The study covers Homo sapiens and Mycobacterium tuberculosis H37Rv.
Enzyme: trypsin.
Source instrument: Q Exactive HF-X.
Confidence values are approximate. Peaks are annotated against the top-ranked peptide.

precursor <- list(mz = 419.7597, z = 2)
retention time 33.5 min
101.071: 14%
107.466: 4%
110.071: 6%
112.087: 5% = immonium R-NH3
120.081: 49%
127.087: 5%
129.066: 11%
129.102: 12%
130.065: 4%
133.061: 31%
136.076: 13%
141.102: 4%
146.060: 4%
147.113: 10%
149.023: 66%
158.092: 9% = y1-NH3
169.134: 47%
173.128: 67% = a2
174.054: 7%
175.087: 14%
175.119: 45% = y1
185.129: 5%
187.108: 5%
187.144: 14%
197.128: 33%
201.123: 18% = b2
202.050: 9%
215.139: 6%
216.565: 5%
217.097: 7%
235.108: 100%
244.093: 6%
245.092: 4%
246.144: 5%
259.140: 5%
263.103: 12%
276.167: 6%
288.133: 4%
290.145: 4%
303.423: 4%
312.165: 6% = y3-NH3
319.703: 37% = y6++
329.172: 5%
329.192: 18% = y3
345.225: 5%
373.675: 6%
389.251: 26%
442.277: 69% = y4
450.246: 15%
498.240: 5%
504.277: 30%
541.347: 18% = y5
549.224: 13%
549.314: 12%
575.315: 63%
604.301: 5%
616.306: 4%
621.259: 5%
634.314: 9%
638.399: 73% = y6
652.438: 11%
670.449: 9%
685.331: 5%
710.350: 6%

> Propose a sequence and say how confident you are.
SLPVIGPR
Posterior probability: 99%

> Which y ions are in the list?
y1, y3, y4, y5 and y6.

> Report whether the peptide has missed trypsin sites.
No site was missed.